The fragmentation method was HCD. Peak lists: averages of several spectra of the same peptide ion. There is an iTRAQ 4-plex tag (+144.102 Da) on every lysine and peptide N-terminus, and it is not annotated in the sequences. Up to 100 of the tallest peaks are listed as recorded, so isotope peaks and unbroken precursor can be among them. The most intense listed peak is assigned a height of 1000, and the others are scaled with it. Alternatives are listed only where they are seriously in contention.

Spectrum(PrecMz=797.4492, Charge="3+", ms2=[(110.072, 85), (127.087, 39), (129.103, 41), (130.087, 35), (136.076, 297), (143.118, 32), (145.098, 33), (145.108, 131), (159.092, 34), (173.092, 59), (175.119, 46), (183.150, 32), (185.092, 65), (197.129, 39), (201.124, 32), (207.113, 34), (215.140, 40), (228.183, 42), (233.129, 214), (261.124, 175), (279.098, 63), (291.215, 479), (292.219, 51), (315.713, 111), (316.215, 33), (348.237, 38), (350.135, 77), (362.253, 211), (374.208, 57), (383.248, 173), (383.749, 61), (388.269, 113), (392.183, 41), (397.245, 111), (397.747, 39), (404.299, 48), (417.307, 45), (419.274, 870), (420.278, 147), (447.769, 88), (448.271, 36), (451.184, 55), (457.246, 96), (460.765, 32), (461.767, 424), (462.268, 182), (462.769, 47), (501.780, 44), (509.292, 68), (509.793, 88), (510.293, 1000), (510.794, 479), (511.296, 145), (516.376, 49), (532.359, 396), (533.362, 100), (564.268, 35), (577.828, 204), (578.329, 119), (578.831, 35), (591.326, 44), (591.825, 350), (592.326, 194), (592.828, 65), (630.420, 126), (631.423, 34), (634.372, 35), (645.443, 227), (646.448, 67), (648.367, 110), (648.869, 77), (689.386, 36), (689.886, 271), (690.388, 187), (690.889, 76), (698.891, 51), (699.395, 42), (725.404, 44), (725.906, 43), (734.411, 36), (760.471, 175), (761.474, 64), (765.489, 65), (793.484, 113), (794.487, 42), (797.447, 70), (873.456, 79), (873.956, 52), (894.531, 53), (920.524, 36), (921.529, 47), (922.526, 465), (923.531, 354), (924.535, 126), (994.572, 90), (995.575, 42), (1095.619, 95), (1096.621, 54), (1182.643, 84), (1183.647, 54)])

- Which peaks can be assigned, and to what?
  136.076 imm Y, 145.098 TA-CO internal, 145.108 intact tag, 173.092 TA internal, 197.129 LT-H2O internal, 215.140 LT internal, 233.129 PY-CO internal, 261.124 PY internal, 279.098 YD internal, 291.215 y1, 292.219 y1 iso1, 315.713 b3²⁺, 316.215 b3²⁺ iso1, 350.135 AYD internal, 362.253 y2, 374.208 PYL internal, 392.183 YDL internal, 397.245 b4²⁺, 397.747 b4²⁺ iso1, 417.307 b1, 419.274 y3, 420.278 y3 iso1, 451.184 TAYD internal, 461.767 b5²⁺, 462.268 b5²⁺ iso1, 462.769 b5²⁺ iso2, 501.780 b6-NH3²⁺, 510.293 b6²⁺, 510.794 b6²⁺ iso1, 511.296 b6²⁺ iso2, 516.376 b2, 532.359 y4, 533.362 y4 iso1, 591.825 b7²⁺, 592.326 b7²⁺ iso1, 592.828 b7²⁺ iso2, 630.420 b3, 631.423 b3 iso1, 645.443 y5, 646.448 y5 iso1, 648.367 b8²⁺, 648.869 b8²⁺ iso1, 689.886 b9-H2O²⁺, 690.388 b9-H2O²⁺ iso1, 690.889 b9-H2O²⁺ iso2, 698.891 b9²⁺, 699.395 b9²⁺ iso1, 725.404 b10-H2O²⁺, 725.906 b10-H2O²⁺ iso1, 734.411 b10²⁺, 760.471 y6, 761.474 y6 iso1, 765.489 a4, 793.484 b4, 794.487 b4 iso1, 797.447 precursor³⁺, 873.456 b12²⁺, 873.956 b12²⁺ iso1, 894.531 a5, 922.526 b5, 923.531 b5 iso1, 924.535 b5 iso2, 994.572 y8, 995.575 y8 iso1, 1095.619 y9, 1096.621 y9 iso1, 1182.643 b7, 1183.647 b7 iso1

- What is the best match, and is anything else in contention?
  KVNYEPYLTAYDLIGAK
Confidence in the match: very strong, 99%

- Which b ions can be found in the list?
  b1, b2, b3, b4, b5, b6, b7, b8, b9, b10 and b12.